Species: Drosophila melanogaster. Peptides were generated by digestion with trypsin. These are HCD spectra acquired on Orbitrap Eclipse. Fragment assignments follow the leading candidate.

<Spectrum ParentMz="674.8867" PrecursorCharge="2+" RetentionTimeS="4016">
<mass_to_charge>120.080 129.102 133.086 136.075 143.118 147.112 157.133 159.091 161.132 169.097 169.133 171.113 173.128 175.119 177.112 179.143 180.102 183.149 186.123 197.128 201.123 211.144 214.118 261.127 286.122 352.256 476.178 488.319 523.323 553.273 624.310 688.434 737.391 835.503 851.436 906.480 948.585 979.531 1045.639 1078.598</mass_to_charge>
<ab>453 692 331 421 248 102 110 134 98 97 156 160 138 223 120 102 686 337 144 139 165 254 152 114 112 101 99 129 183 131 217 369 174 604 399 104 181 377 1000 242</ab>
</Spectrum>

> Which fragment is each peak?
y1+ +R = 175.119 | y4+ +VLT = 488.319 | y6+ +TV = 688.434 | y7+ +F = 835.503 | y8+ +L = 948.585 | y9+ +P = 1045.639 | y9++ = 523.323 | b3-H2O+ = 286.122 | imm. F = 120.080

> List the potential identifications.
ATMPLFTVVLTR - 99%